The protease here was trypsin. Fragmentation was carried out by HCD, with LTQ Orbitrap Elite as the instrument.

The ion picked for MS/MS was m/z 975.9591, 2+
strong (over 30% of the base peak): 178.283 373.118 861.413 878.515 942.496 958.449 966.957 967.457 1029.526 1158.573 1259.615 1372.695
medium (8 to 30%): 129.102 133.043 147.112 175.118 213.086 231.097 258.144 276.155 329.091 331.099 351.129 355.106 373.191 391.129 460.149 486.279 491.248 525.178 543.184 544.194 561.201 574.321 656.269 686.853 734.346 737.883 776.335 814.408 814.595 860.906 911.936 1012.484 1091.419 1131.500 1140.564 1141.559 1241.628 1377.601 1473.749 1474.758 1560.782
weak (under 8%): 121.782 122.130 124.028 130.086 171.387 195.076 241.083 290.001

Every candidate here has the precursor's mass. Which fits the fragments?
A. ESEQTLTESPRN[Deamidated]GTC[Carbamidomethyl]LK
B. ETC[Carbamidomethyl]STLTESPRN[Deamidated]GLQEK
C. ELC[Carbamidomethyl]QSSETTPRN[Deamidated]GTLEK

B fits best. Matched b and y ions by option: 1 for A, 15 for B and 2 for C.

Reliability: 0.95
Peak identities: y11 (1259.615), precursor-NH3++ (967.457), y9 (1029.526), y10 (1158.573), precursor-H2O++ (966.957), y8 (942.496), y12 (1372.695), b3-H2O (373.118), y1-H2O (129.102), y14 (1560.782), y5 (574.321), b5-H2O (561.201), imm. C(cam) (133.043), y2-H2O (258.144), y1 (147.112), y10-NH3 (1141.559), y2 (276.155), y10-H2O (1140.564), b2 (231.097), b3 (391.129), y13 (1473.749), b2-H2O (213.086), y15++ (860.906), y12++ (686.853), b12 (1377.601), y11-H2O (1241.628), b4-H2O (460.149), y1-NH3 (130.086)